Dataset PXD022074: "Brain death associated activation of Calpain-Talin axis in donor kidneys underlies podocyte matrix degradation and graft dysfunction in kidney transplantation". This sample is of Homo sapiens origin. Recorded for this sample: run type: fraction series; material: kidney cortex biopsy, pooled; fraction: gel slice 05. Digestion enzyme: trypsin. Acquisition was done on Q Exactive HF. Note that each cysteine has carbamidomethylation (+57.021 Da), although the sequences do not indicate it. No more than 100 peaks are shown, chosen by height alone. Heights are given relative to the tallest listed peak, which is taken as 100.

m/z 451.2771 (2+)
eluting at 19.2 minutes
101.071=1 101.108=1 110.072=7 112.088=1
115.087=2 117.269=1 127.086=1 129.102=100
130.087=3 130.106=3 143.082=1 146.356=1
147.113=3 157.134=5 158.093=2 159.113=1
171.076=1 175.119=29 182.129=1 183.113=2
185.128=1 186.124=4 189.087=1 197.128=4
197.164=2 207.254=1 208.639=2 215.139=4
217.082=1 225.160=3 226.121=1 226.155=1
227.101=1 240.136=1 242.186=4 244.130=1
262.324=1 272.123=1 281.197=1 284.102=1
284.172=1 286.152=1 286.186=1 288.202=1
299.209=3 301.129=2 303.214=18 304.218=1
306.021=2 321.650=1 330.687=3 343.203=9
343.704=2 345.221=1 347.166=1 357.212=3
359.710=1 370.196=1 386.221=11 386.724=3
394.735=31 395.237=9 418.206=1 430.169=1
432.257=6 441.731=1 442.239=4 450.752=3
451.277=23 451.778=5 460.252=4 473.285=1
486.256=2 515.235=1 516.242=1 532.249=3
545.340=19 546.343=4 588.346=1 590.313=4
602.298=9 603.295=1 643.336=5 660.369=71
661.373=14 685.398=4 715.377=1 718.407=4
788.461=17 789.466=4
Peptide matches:
1) IKDLEKR, tentative
2) LKDLEKR, tentative
The I/L forms fit the peaks equally well.
Peak annotations for the leading candidate: y5+ at 660.369 | y6++ at 394.735 | y1+ at 175.119 | precursor++ at 451.277 | y4+ at 545.340 | y2+ at 303.214 | y6+ at 788.461 | y5+ M+1 at 661.373 | y6-NH3++ at 386.221 | y6++ M+1 at 395.237 | y3+ at 432.257 | precursor++ M+1 at 451.778 | y5-NH3+ at 643.336 | b2+ at 242.186 | y4+ M+1 at 546.343 | y6+ M+1 at 789.466 | y5++ at 330.687 | b3+ at 357.212 | y6-NH3++ M+1 at 386.724 | b2-NH3+ at 225.160 | internal-KDLE at 486.256 | y1-NH3+ at 158.093 | internal-KD at 244.130 | y2+ M+1 at 304.218 | y2-NH3+ at 286.186 | immonium K at 101.108 | immonium R-NH3 at 112.088